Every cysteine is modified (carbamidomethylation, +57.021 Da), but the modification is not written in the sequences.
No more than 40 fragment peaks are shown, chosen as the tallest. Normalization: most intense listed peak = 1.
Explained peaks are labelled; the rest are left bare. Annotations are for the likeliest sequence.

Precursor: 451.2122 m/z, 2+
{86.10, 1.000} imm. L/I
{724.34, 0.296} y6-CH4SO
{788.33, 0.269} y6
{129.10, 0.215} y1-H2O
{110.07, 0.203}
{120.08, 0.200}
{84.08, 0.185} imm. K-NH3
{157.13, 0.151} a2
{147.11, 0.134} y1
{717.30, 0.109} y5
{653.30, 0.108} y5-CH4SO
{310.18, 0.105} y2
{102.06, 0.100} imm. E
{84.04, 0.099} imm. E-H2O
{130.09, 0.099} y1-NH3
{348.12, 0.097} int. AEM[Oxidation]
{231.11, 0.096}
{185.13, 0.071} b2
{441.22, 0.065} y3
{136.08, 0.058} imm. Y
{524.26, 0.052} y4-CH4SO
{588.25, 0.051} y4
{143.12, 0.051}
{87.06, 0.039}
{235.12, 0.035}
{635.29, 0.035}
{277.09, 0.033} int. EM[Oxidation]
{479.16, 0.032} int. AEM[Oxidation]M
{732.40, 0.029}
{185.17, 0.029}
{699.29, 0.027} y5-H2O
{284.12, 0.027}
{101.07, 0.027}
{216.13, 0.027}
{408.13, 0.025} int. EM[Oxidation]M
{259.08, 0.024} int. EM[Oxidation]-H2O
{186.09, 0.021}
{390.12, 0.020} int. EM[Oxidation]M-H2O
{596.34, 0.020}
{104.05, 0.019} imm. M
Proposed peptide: IAEM[Oxidation]MYK
Assignment confidence: 95%
PTMs: oxidation on M4
Monoisotopic mass: 900.4085 Da
Precursor mass error: +1.5 ppm
Explained intensity: 80%
Order not fixed by the main ion series: none

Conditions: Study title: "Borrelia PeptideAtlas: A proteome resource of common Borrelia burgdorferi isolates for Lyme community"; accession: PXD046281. Taxonomy: Borreliella burgdorferi. Experimental condition: run type: fraction series; strain: B31-5A4; extract: total proteome, high pH reversed-phase fractionation; fraction: fraction 14.